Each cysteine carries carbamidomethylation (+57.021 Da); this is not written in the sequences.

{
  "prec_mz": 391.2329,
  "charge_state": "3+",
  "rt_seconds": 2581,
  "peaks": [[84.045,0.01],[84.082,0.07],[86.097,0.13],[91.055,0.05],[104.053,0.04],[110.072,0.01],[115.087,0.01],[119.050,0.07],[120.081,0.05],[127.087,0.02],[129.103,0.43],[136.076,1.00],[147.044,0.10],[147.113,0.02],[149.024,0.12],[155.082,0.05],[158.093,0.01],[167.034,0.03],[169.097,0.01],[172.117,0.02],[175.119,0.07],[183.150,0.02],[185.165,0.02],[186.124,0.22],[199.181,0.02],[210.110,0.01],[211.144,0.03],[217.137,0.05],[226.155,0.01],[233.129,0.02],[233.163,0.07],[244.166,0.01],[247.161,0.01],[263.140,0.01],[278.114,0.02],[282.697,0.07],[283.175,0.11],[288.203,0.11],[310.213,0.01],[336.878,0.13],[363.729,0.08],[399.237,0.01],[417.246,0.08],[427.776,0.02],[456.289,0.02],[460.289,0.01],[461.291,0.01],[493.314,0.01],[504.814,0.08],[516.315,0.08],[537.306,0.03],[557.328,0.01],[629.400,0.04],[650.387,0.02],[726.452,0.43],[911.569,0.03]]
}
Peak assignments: 175.119 = y1 +R, 288.203 = y2 +L, 417.246 = y3 +E, 516.315 = y4 +V, 629.400 = y5 +L, 726.452 = y6 +P, 363.729 = y6++, 427.776 = y7++ +K, 911.569 = y8 +G, 456.289 = y8++, 504.814 = y9++ +P, 336.878 = y9+++, 158.093 = y1-NH3, 399.237 = y3-H2O, 233.129 = a2, 127.087 = internal-PG-CO, 155.082 = internal-PG, 183.150 = internal-PL-CO, 186.124 = internal-GK, 211.144 = internal-PL, 226.155 = internal-KP, 283.175 = internal-PGK, 310.213 = internal-PLV, 493.314 = internal-PGKPL, 84.045 = immonium E-H2O, 84.082 = immonium K-NH3, 86.097 = immonium L/I, 136.076 = immonium Y
Interpretation: YPGKPLVELR 0.99
Elemental formula: C55H90N14O14; Theoretical neutral mass: 1170.6761 Da; Mass error: +0.7 ppm; Protein: 3-deoxy-manno-octulosonate cytidylyltransferase (Pden_2299, A1B4E6); Residues: 16-25; Precursor neutral mass: 1170.677 Da

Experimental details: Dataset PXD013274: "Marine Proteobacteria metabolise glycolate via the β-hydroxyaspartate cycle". This one is from Paracoccus denitrificans PD1222. Sample details: strain: PD1222; material: cells; time: mid-exponential phase; extract: SDS lysate, tryptic peptides (SP3). Protease for the digest: trypsin. Instrument: Q Exactive.